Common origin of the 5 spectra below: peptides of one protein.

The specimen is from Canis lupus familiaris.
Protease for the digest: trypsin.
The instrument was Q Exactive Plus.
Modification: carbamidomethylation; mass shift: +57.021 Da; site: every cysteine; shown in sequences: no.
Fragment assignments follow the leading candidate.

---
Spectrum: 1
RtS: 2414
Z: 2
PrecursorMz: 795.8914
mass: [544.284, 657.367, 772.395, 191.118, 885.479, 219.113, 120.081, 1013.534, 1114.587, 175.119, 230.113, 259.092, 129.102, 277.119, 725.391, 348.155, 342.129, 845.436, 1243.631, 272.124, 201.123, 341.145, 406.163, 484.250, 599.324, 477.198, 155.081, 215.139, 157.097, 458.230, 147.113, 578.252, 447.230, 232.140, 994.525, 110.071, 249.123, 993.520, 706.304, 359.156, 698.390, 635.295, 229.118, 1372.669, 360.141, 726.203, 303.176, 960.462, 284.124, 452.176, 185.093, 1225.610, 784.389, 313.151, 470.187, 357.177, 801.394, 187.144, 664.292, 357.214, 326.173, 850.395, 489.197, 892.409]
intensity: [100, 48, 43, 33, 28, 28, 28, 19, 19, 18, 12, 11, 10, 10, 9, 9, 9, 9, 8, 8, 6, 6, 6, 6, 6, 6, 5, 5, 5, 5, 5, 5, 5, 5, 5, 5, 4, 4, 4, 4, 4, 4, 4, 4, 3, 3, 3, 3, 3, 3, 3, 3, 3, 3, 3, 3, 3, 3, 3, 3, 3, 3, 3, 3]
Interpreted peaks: 175.12: y1 | 232.14: y2 | 303.18: y3 | 447.23: y5 | 544.28: y6 | 657.37: y7 | 772.40: y8 | 885.48: y9 | 1013.53: y10 | 1114.59: y11 | 1243.63: y12 | 1372.67: y13 | 219.11: b2 | 348.16: b3 | 477.20: b4 | 706.30: b6 | 1225.61: y12-H2O | 191.12: a2 | 155.08: PG internal | 201.12: ID-CO internal | 229.12: ID internal | 230.11: TQ internal | 249.12: FE-CO internal | 259.09: EE internal | 277.12: FE internal | 313.15: PGSA internal | 326.17: DIP internal | 341.15: ETQ-H2O internal | 342.13: EET-H2O internal | 357.18: QID internal | 359.16: ETQ internal | 360.14: EET internal | 406.16: FEE internal | 120.08: Imm-F
Candidate peptides: {"AFEETQIDIPGSAGR": 0.99}
Probable second peptide in the scan: GVDIVM[+15.9949]DPLGGSDTAK/2 at m/z 795.89, with 147.11: y1 | 157.10: b2 | 272.12: b3 | 635.30: y7 | 845.44: y9 | 960.46: y10

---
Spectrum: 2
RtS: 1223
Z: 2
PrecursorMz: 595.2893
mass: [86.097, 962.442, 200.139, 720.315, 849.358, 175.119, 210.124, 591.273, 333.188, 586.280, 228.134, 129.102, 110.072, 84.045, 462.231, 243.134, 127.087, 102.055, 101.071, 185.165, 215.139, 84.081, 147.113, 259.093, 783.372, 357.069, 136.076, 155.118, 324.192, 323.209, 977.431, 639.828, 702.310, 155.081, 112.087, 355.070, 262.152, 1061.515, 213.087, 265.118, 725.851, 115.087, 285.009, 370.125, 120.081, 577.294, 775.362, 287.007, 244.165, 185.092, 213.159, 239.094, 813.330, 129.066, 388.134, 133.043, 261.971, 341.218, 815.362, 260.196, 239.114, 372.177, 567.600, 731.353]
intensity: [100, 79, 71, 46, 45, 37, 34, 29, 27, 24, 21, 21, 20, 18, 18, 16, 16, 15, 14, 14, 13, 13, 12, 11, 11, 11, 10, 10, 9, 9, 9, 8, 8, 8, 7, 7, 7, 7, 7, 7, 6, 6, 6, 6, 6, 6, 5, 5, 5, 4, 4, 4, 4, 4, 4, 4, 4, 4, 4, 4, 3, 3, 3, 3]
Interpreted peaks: 175.12: y1 | 262.15: y2 | 333.19: y3 | 462.23: y4 | 591.27: y5 | 720.32: y6 | 849.36: y7 | 962.44: y8 | 1061.52: y9 | 228.13: b2 | 341.22: b3 | 702.31: y6-H2O | 210.12: b2-H2O | 323.21: b3-H2O | 324.19: b3-NH3 | 101.07: a1 | 200.14: a2 | 586.28: parent-H2O 2+ | 185.17: VL-CO internal | 213.16: VL internal | 215.14: LE-CO internal | 243.13: LE internal | 259.09: EE internal | 370.13: EEE-H2O internal | 372.18: LEE internal | 388.13: EEE internal | 84.05: Imm-E-H2O | 86.10: Imm-L/I | 102.06: Imm-E | 112.09: Imm-R-NH3
Candidate peptides: {"QVLEEEEASR": 0.99}

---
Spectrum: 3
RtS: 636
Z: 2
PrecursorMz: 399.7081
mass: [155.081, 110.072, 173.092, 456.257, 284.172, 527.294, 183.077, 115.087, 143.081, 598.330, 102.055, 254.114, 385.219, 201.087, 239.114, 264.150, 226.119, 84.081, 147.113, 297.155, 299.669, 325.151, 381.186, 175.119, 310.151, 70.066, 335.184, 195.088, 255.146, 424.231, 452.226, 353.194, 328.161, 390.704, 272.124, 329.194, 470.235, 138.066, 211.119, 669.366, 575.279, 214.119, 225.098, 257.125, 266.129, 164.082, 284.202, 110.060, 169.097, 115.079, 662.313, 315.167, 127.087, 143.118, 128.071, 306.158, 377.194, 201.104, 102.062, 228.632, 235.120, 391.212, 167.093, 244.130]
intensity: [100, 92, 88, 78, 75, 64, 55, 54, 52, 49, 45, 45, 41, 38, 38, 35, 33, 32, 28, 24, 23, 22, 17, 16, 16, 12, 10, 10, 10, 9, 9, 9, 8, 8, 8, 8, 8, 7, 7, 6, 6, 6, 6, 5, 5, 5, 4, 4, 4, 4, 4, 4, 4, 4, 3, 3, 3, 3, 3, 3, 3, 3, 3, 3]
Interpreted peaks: 147.11: y1 | 284.17: y2 | 385.22: y3 | 456.26: y4 | 228.63: y4 2+ | 527.29: y5 | 264.15: y5 2+ | 598.33: y6 | 299.67: y6 2+ | 669.37: y7 | 335.18: y7 2+ | 201.09: b2 | 272.12: b3 | 255.15: y5-H2O 2+ | 183.08: b2-H2O | 254.11: b3-H2O | 325.15: b4-H2O | 102.06: a1 | 173.09: a2 | 244.13: a3 | 390.70: parent-H2O 2+ | 115.09: AA-CO internal | 143.08: AA internal | 211.12: TH-CO internal | 214.12: AAA internal | 239.11: TH internal | 310.15: ATH internal | 315.17: AAAT internal | 381.19: AATH internal | 84.08: Imm-K-NH3 | 110.07: Imm-H
Candidate peptides: {"EAAAATHK": 0.99}

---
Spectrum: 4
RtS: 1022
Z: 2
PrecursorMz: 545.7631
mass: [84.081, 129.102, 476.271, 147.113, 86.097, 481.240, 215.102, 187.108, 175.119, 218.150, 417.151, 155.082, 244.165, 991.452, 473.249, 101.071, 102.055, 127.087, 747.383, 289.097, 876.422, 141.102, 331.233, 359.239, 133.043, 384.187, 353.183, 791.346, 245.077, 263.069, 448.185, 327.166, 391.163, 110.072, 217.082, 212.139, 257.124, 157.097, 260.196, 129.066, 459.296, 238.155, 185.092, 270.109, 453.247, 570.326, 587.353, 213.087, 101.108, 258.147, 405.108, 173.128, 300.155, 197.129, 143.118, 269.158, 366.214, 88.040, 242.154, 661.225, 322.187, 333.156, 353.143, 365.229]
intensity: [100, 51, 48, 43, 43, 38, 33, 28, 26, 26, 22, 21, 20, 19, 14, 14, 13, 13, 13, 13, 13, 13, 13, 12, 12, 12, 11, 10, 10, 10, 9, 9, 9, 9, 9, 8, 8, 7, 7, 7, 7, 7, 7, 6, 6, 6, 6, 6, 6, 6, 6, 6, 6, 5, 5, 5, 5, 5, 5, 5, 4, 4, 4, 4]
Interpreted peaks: 147.11: y1 | 218.15: y2 | 331.23: y3 | 459.30: y4 | 587.35: y5 | 747.38: y6 | 876.42: y7 | 991.45: y8 | 215.10: b2 | 129.10: y1-H2O | 570.33: y5-NH3 | 187.11: a2 | 405.11: DEC internal | 84.08: Imm-K-NH3 | 86.10: Imm-L/I | 88.04: Imm-D | 101.07: Imm-Q | 101.11: Imm-K | 102.06: Imm-E | 133.04: Imm-C(cam)
Candidate peptides: {"VDECQQLAK": 0.99}

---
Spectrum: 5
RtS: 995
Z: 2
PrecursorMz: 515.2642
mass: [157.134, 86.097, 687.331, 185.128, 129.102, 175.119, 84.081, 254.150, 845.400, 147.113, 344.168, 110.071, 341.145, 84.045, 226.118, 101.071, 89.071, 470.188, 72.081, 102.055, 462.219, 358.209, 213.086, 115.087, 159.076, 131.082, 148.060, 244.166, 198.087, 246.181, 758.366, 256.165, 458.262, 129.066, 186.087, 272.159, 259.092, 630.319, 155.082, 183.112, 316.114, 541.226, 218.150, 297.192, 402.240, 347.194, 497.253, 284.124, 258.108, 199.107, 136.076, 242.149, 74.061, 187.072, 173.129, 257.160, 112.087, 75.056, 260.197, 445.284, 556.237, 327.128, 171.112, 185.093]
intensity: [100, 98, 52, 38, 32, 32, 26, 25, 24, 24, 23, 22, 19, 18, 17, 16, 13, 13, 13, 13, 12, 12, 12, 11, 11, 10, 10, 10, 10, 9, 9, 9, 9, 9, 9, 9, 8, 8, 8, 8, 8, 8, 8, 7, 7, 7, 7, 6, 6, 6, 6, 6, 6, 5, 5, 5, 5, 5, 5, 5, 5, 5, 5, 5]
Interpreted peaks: 147.11: y1 | 218.15: y2 | 347.19: y3 | 462.22: y4 | 687.33: y6 | 344.17: y6 2+ | 758.37: y7 | 845.40: y8 | 185.13: b2 | 272.16: b3 | 129.10: y1-H2O | 254.15: b3-H2O | 157.13: a2 | 244.17: a3 | 131.08: SA-CO internal | 159.08: SA internal | 226.12: PQ internal | 316.11: DEA internal | 341.15: PQD internal | 470.19: PQDE internal | 541.23: PQDEA internal | 84.05: Imm-E-H2O | 84.08: Imm-K-NH3 | 86.10: Imm-L/I | 101.07: Imm-Q | 102.06: Imm-E
Candidate peptides: {"ALSAPQDEAK": 0.99}

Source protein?
Plectin (PLEC, A0A8I3N0L9).